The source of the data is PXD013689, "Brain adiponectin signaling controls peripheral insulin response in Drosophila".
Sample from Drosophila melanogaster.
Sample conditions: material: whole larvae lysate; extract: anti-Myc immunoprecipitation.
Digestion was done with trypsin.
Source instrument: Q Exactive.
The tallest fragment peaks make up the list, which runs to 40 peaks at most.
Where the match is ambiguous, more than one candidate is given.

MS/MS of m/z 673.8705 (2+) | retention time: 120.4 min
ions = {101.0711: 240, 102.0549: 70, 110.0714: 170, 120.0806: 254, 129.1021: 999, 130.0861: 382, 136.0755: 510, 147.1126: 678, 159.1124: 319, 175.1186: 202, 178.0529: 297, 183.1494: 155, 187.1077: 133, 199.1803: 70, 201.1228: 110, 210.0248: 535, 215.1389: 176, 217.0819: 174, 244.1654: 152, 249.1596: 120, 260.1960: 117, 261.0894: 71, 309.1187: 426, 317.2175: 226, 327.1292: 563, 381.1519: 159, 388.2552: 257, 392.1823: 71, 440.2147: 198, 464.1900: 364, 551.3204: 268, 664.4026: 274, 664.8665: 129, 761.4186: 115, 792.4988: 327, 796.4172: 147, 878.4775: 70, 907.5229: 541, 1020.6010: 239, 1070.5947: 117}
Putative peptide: [Gln->pyro-Glu]-QSQLDKLYAGLK
Posterior probability: 0.99
Elemental formula: C61H99N15O19 | Calculated monoisotopic mass: 1345.7242 Da | Matched intensity: 63% | Precursor neutral mass: 1345.726 Da | Order not shown by the fragments: Q1-Q3
Explained peaks: 129.1021 [y1-H2O]; 147.1126 [y1]; 327.1292 [b3]; 907.5229 [y8]; 136.0755 [Imm-Y]; 309.1187 [b3-H2O]; 130.0861 [y1-NH3]; 792.4988 [y7]; 664.4026 [y6]; 551.3204 [y5]; 388.2552 [y4]; 101.0711 [Imm-Q]; 1020.6010 [y9]; 317.2175 [y3]; 440.2147 [b4]; 796.4172 [b7]; 664.8665 [precursor-H2O++]; 260.1960 [y2]